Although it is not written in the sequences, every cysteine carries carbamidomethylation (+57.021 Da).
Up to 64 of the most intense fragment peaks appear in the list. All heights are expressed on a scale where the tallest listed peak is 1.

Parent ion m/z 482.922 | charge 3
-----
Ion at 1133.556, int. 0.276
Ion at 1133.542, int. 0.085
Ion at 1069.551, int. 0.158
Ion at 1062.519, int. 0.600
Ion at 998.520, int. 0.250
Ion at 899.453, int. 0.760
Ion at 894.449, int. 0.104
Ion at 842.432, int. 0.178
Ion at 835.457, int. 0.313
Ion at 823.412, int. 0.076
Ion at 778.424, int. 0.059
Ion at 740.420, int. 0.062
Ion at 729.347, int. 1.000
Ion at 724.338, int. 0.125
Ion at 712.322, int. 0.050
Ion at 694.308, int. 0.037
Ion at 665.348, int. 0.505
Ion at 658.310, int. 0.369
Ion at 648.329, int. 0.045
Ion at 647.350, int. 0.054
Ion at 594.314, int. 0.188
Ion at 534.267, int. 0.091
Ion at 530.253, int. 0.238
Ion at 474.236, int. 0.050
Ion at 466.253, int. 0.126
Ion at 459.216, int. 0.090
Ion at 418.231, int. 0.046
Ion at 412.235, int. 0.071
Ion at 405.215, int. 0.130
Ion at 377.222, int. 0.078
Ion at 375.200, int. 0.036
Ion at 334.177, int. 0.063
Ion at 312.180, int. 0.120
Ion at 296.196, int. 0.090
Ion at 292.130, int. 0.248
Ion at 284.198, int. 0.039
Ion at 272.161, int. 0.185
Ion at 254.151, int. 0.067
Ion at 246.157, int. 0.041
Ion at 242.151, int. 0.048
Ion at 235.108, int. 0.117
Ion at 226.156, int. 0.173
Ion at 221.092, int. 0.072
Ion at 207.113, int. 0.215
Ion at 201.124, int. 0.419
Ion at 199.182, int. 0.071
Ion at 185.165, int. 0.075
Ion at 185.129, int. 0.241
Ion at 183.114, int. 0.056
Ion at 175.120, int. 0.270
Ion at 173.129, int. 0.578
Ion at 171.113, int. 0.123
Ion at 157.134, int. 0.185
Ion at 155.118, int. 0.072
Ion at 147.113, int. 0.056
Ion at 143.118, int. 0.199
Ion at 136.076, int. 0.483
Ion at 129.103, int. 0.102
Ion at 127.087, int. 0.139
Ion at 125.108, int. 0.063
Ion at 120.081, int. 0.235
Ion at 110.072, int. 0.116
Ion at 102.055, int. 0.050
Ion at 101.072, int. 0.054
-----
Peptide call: LSIAYGIAQAM[+15.9949]HR, 0.99
Elemental formula: C63H103N19O18S; Monoisotopic mass: 1445.7449 Da; Intensity explained: 81%; Backbone bonds with an ion: 11 of 12; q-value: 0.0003; Residues the ladder does not order: L1-S2
Fragment annotation:
-----
Ion at 1133.556, int. 0.276 [y10]
Ion at 1133.542, int. 0.085 [n/a]
Ion at 1069.551, int. 0.158 [y10-CH4SO]
Ion at 1062.519, int. 0.600 [y9]
Ion at 998.520, int. 0.250 [y9-CH4SO]
Ion at 899.453, int. 0.760 [y8]
Ion at 894.449, int. 0.104 [n/a]
Ion at 842.432, int. 0.178 [y7]
Ion at 835.457, int. 0.313 [y8-CH4SO]
Ion at 823.412, int. 0.076 [n/a]
Ion at 778.424, int. 0.059 [n/a]
Ion at 740.420, int. 0.062 [n/a]
Ion at 729.347, int. 1.000 [y6]
Ion at 724.338, int. 0.125 [n/a]
Ion at 712.322, int. 0.050 [y6-NH3]
Ion at 694.308, int. 0.037 [n/a]
Ion at 665.348, int. 0.505 [y6-CH4SO]
Ion at 658.310, int. 0.369 [y5]
Ion at 648.329, int. 0.045 [n/a]
Ion at 647.350, int. 0.054 [n/a]
Ion at 594.314, int. 0.188 [y5-CH4SO]
Ion at 534.267, int. 0.091 [n/a]
Ion at 530.253, int. 0.238 [y4]
Ion at 474.236, int. 0.050 [n/a]
Ion at 466.253, int. 0.126 [y4-CH4SO]
Ion at 459.216, int. 0.090 [y3]
Ion at 418.231, int. 0.046 [n/a]
Ion at 412.235, int. 0.071 [n/a]
Ion at 405.215, int. 0.130 [int. IAYG]
Ion at 377.222, int. 0.078 [n/a]
Ion at 375.200, int. 0.036 [n/a]
Ion at 334.177, int. 0.063 [int. YGI]
Ion at 312.180, int. 0.120 [y2]
Ion at 296.196, int. 0.090 [b3-H2O]
Ion at 292.130, int. 0.248 [int. AYG]
Ion at 284.198, int. 0.039 [n/a]
Ion at 272.161, int. 0.185 [int. SIA]
Ion at 254.151, int. 0.067 [int. SIA-H2O]
Ion at 246.157, int. 0.041 [n/a]
Ion at 242.151, int. 0.048 [int. GIA]
Ion at 235.108, int. 0.117 [int. AY]
Ion at 226.156, int. 0.173 [n/a]
Ion at 221.092, int. 0.072 [int. YG]
Ion at 207.113, int. 0.215 [int. AY-CO]
Ion at 201.124, int. 0.419 [b2]
Ion at 199.182, int. 0.071 [n/a]
Ion at 185.165, int. 0.075 [n/a]
Ion at 185.129, int. 0.241 [int. IA]
Ion at 183.114, int. 0.056 [b2-H2O]
Ion at 175.120, int. 0.270 [y1]
Ion at 173.129, int. 0.578 [a2]
Ion at 171.113, int. 0.123 [int. GI]
Ion at 157.134, int. 0.185 [int. IA-CO]
Ion at 155.118, int. 0.072 [n/a]
Ion at 147.113, int. 0.056 [n/a]
Ion at 143.118, int. 0.199 [int. GI-CO]
Ion at 136.076, int. 0.483 [imm(Y)]
Ion at 129.103, int. 0.102 [n/a]
Ion at 127.087, int. 0.139 [n/a]
Ion at 125.108, int. 0.063 [n/a]
Ion at 120.081, int. 0.235 [n/a]
Ion at 110.072, int. 0.116 [imm(H)]
Ion at 102.055, int. 0.050 [n/a]
Ion at 101.072, int. 0.054 [imm(Q)]
-----

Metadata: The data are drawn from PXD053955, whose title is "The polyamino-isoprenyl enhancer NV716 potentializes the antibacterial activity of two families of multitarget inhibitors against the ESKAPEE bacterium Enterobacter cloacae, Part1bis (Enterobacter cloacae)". The biological source of the sample is Enterobacter cloacae. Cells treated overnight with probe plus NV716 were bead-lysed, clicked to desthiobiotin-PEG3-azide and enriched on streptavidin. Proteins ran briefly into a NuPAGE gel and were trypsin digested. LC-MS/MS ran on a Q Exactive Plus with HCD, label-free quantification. Sample conditions: strain: ATCC 23355; material: cell lysate; extract: streptavidin enrichment of click-labelled proteins. Proteins were digested with trypsin. Mass spectrometer used: Q Exactive Plus. These are deconvoluted peaks, so an ion of higher charge, the precursor included, can appear at its 1+ m/z.